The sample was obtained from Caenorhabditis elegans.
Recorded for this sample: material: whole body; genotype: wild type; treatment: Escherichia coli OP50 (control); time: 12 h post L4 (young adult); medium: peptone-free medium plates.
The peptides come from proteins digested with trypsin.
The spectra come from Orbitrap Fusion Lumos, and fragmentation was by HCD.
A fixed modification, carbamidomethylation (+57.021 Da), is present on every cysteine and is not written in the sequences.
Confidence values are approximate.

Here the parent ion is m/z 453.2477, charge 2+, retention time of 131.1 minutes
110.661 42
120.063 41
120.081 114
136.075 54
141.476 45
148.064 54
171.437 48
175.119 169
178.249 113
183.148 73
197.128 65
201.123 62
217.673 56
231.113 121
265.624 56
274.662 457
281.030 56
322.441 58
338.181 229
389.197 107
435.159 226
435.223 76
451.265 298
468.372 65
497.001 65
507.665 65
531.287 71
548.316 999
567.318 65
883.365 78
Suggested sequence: [Gln->pyro-Glu]-QFVPLYR [0.98]
Elemental formula: C45H64N10O10
Matched intensity: 64%
Bond coverage: 4 of 6
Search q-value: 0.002
Observed mass: 904.481 Da
Residues whose order the peaks leave open: Q1-V3
Annotated peaks: 120.081 (F immonium) | 136.075 (Y immonium) | 175.119 (y1) | 197.128 (internal VP) | 231.113 (a2) | 274.662 (y4 2+) | 338.181 (y2) | 451.265 (y3) | 531.287 (y4-NH3) | 548.316 (y4)